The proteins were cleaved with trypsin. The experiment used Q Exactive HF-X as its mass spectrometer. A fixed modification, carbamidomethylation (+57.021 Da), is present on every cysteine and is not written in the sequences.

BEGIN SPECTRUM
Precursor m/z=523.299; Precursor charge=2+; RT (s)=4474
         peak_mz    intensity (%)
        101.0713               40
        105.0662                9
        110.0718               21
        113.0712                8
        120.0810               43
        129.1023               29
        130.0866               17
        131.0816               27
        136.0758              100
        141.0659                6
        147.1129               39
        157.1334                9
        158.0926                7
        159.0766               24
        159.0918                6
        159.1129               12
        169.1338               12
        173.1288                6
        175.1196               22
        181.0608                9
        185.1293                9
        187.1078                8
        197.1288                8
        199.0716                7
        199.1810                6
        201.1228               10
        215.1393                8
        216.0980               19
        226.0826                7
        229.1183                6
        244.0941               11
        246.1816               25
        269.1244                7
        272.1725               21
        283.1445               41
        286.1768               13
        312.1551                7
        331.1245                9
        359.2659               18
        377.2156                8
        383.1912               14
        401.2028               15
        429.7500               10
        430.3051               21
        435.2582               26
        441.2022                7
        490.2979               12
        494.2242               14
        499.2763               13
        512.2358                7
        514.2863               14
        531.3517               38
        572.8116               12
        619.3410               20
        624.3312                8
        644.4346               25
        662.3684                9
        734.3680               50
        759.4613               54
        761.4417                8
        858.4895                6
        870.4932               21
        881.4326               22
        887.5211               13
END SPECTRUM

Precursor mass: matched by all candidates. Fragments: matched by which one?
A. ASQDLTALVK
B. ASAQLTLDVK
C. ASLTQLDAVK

A (ASQDLTALVK). A count of matched b and y ions gives 9 for A, 4 for B and 4 for C.

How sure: confident, 99%
Peak identities: 147.1129 [y1 +K], 246.1816 [y2 +V], 359.2659 [y3 +L], 430.3051 [y4 +A], 531.3517 [y5 +T], 644.4346 [y6 +L], 759.4613 [y7 +D], 887.5211 [y8 +Q], 159.0766 [b2 +AS], 129.1023 [y1-H2O], 130.0866 [y1-NH3], 870.4932 [y8-NH3], 435.2582 [y8-H2O^2], 141.0659 [b2-H2O], 269.1244 [b3-H2O], 131.0816 [a2], 286.1768 [int. LTA], 331.1245 [int. SQD], 401.2028 [int. DLTA], 101.0713 [immonium Q]